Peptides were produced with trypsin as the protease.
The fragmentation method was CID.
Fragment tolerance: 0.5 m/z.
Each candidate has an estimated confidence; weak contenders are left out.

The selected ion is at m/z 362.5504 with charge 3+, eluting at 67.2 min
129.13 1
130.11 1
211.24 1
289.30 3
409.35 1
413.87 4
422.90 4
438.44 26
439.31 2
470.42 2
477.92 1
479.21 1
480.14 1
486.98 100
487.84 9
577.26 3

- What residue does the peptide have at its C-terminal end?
  Lysine, K.

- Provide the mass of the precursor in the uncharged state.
  1084.629 Da, i.e. (m/z − 1.00728) × 3.

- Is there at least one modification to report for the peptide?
  No modifications to list.

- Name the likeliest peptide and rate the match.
  IPGLKPAFDK (0.99)

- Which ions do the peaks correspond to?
  289.30  y5^2
438.44  y8^2
470.42  b9^2
486.98  y9^2
577.26  y5

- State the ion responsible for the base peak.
  m/z 486.98 = y9^2; the last 9 residues (PGLKPAFDK), charge 2+.